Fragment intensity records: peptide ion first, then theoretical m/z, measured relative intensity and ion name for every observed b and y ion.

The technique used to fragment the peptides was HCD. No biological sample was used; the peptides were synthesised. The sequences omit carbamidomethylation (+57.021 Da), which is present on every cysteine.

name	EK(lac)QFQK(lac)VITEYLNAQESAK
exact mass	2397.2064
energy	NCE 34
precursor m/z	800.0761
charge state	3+
Mass	rel_int	Ion
147.11	0.252	y1
218.15	0.131	y2
305.18	0.335	y3
330.17	0.203	b2
434.22	0.256	y4
458.22	0.587	b3
467.24	0.798	b6++
516.77	0.106	b7++
562.28	0.238	y5
605.29	0.181	b4
633.32	0.544	y6
733.35	0.380	b5
747.36	1.000	y7
860.45	0.741	y8
933.47	0.729	b6
1023.51	0.801	y9
1032.54	0.368	b7
1047.52	0.099	b16++
1152.55	0.455	y10
1253.60	0.890	y11
1366.68	0.332	y12

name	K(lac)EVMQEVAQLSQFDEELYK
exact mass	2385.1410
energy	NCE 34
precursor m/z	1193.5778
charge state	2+
Mass	rel_int	Ion
147.11	0.110	y1
310.18	0.194	y2
330.17	0.688	b2
423.26	0.110	y3
429.23	1.000	b3
552.30	0.141	y4
560.27	0.110	b4
681.35	0.167	y5
688.33	0.083	b5
796.37	0.083	y6
817.38	0.089	b6
916.44	0.058	b7
943.44	0.166	y7
1071.50	0.076	y8
1158.53	0.360	y9
1271.62	0.157	y10
1399.67	0.092	y11
1470.71	0.266	y12
1569.78	0.080	y13
1698.82	0.058	y14

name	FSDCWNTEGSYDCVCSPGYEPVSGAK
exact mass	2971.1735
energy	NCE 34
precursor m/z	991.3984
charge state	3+
Mass	rel_int	Ion
147.11	0.229	y1
181.61	0.135	y4++
218.15	0.087	y2
235.11	0.136	b2
362.20	0.427	y4
502.76	0.298	y10++
558.32	1.000	y6
687.37	0.106	y7
907.45	0.365	y9
1004.50	0.940	y10
1091.54	0.260	y11
1251.57	0.328	y12

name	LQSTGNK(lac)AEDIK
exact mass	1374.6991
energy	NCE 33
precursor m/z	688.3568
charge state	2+
Mass	rel_int	Ion
147.11	0.157	y1
242.15	0.378	b2
260.20	0.167	y2
329.18	0.086	b3
375.22	0.074	y3
401.21	0.020	b7++
430.23	0.016	b4
504.27	0.091	y4
524.27	0.008	y9++
575.30	0.174	y5
775.42	0.083	y6
801.41	0.014	b7
872.45	0.014	b8
889.46	0.062	y7
946.48	0.257	y8
1047.53	0.206	y9
1134.56	1.000	y10
1262.62	0.014	y11

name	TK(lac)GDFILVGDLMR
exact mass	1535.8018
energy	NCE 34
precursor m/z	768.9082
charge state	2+
Mass	rel_int	Ion
175.12	0.226	y1
302.17	0.268	b2
306.16	0.025	y2
359.19	0.075	b3
419.24	0.235	y3
474.22	0.075	b4
534.27	0.035	y4
591.29	0.336	y5
621.29	0.028	b5
690.36	0.293	y6
734.37	0.024	b6
803.44	0.515	y7
916.53	0.263	y8
1063.60	0.272	y9
1178.62	0.152	y10
1235.65	1.000	y11
1435.76	0.020	y12

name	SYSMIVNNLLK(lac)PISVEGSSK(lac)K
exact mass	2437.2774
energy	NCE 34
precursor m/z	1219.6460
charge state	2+
Mass	rel_int	Ion
147.11	0.190	y1
338.13	0.321	b3
578.31	0.349	y5
893.46	0.346	y8
1103.59	1.000	y10
1303.71	0.291	y11
1643.92	0.224	y14

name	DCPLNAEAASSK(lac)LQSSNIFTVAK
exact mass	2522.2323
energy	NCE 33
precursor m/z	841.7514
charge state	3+
Mass	rel_int	Ion
147.11	0.469	y1
218.15	0.422	y2
283.17	0.074	y5++
317.22	0.225	y3
418.27	0.381	y4
565.33	0.503	y5
678.42	0.085	y6
792.46	0.144	y7
879.49	0.418	y8
966.53	1.000	y9
1094.58	0.747	y10
1189.07	0.096	b22++
1207.67	0.498	y11

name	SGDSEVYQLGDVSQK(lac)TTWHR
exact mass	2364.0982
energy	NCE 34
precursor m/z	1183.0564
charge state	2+
Mass	rel_int	Ion
145.06	0.035	b2
175.12	0.287	y1
260.09	0.178	b3
312.18	0.249	y2
347.12	0.124	b4
476.16	0.375	b5
498.26	0.161	y3
575.23	0.301	b6
599.30	0.182	y4
693.84	0.024	y11++
700.35	0.250	y5
738.29	0.129	b7
866.35	0.084	b8
895.94	0.031	y14++
900.47	0.160	y6
979.44	0.070	b9
1028.53	0.144	y7
1115.56	0.483	y8
1214.63	0.459	y9
1329.65	0.185	y10
1386.68	1.000	y11
1499.76	0.550	y12
1627.82	0.247	y13
1790.88	0.284	y14
1889.95	0.038	y15

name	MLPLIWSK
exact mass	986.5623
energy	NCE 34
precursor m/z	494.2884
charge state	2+
Mass	rel_int	Ion
147.11	0.166	y1
234.14	0.350	y2
245.13	0.193	b2
342.18	0.020	b3
372.23	0.791	y6++
420.22	0.843	y3
533.31	0.711	y4
646.39	0.470	y5
743.45	1.000	y6
856.53	0.037	y7

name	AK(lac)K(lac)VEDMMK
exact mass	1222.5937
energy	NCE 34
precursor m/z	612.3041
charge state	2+
Mass	rel_int	Ion
147.11	0.182	y1
272.16	0.399	b2
278.15	0.180	y2
409.19	0.231	y3
472.28	0.291	b3
476.73	0.029	y7++
524.22	0.216	y4
539.25	0.006	b8++
571.34	0.032	b4
576.79	0.171	y8++
653.26	0.371	y5
700.39	0.005	b5
752.33	0.640	y6
815.41	0.023	b6
952.45	1.000	y7
1152.56	0.020	y8

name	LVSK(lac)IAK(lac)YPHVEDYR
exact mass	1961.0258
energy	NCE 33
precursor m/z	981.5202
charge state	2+
Mass	rel_int	Ion
175.12	0.097	y1
213.16	0.147	b2
300.19	0.023	b3
338.18	0.717	y2
453.21	0.078	y3
500.31	0.122	b4
582.25	0.097	y4
613.39	0.050	b5
675.33	0.019	y10++
681.32	0.065	y5
684.43	0.046	b6
818.38	0.083	y6
875.44	0.033	y13++
884.55	0.039	b7
915.43	1.000	y7
1078.50	0.436	y8
1278.61	0.303	y9
1349.65	0.583	y10
1462.73	0.204	y11
1624.86	0.018	b13
1662.85	0.029	y12
1749.88	0.050	y13

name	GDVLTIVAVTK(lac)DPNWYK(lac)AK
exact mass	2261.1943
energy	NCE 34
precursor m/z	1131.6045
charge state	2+
Mass	rel_int	Ion
147.11	0.327	y1
272.12	0.449	b3
418.27	0.212	y3
581.33	0.487	y4
698.41	0.143	b7
769.45	0.183	b8
978.50	1.000	y7
1093.53	0.279	y8
1394.70	0.222	y10

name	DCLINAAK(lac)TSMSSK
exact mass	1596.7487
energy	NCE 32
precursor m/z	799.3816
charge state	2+
Mass	rel_int	Ion
147.11	0.086	y1
234.14	0.119	y2
321.18	0.248	y3
389.15	0.002	b3
452.22	0.113	y4
456.23	0.020	y8++
479.74	0.008	b8++
491.75	0.017	y9++
539.25	0.309	y5
548.77	0.014	y10++
573.78	0.008	b10++
605.31	0.023	y11++
640.30	0.356	y6
661.85	0.002	y12++
840.41	0.340	y7
911.45	0.463	y8
958.47	0.102	b8
982.49	0.349	y9
1096.53	1.000	y10
1209.61	0.342	y11
1277.59	0.038	b11
1322.70	0.123	y12
1364.62	0.003	b12

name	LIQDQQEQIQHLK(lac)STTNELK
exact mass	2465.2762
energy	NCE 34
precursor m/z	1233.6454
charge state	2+
Mass	rel_int	Ion
147.11	0.400	y1
227.18	0.468	b2
260.20	0.445	y2
355.23	0.277	b3
470.26	0.335	b4
503.28	0.265	y4
598.32	0.266	b5
604.33	0.246	y5
705.38	0.236	y6
726.38	0.249	b6
792.41	1.000	y7
983.48	0.363	b8
992.53	0.729	y8
1096.56	0.255	b9
1104.05	0.238	b18++
1105.61	0.518	y9
1224.62	0.313	b10
1242.67	0.760	y10
1361.68	0.408	b11
1474.76	0.317	b12
1611.87	0.236	y13
1740.91	0.220	y14